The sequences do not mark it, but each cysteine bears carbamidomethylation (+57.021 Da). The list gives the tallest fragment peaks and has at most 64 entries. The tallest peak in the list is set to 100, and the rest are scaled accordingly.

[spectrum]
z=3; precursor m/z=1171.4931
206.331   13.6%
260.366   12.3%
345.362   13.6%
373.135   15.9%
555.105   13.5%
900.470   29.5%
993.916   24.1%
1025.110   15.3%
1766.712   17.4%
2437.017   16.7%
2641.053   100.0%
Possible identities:
- ENEICLLPEEQDDEDDNFDEYPAYHVGTR: 0.60
Observed mass: 3511.457 Da
Fragment annotation: 373.135 [b3], 900.470 [y8], 2641.053 [y22]

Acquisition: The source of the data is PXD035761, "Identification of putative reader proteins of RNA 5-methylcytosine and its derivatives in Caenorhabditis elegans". Taxon: Caenorhabditis elegans. Sample details: material: whole worm lysate, RNA bait pulldown; time: gravid adult; medium: NGM plates with E. coli HB101. Digestion was done with trypsin. Spectrometer: Q Exactive. Fragment m/z values are singly charged equivalents where a charge could be assigned, and as recorded otherwise.